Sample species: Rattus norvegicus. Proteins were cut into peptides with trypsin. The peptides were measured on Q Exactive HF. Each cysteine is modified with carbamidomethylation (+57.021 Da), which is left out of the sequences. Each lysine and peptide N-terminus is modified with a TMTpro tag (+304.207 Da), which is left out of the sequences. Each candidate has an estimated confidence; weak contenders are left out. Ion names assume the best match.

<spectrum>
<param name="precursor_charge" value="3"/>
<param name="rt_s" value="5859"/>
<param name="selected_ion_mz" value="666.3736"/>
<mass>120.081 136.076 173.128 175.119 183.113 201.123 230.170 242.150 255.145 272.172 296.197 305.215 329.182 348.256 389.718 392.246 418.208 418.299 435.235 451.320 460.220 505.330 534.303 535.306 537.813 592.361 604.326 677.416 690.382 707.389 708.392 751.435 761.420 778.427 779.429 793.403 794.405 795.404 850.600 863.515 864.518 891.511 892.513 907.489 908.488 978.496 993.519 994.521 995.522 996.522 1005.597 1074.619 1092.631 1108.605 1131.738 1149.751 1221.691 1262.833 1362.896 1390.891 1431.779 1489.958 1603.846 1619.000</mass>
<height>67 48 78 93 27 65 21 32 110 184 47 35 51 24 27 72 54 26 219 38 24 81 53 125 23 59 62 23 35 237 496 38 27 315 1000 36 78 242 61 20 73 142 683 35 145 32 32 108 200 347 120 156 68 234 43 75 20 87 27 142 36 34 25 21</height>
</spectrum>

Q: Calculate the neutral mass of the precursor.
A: M = (m/z − 1.00728) × 3 = 1996.099 Da.

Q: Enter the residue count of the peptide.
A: 15 residues.

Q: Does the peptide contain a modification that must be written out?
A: None to report.

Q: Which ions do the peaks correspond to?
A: 136.076: imm(Y), 175.119: y1, 255.145: y2-NH3, 272.172: y2, 305.215: tag ion, 329.182: internal SLQ, 392.246: b1, 418.208: y3-NH3, 435.235: y3, 460.220: internal SLQM, 505.330: b2, 534.303: y4, 592.361: b3, 707.389: b4, 778.427: b5, 793.403: y6, 863.515: a6, 891.511: b6, 993.519: y8

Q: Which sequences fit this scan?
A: SLSDALISLQMVYPR
Probability correct: 0.99

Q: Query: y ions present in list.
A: y1, y2, y3, y4, y6 and y8.

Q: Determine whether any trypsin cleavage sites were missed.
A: No site was missed.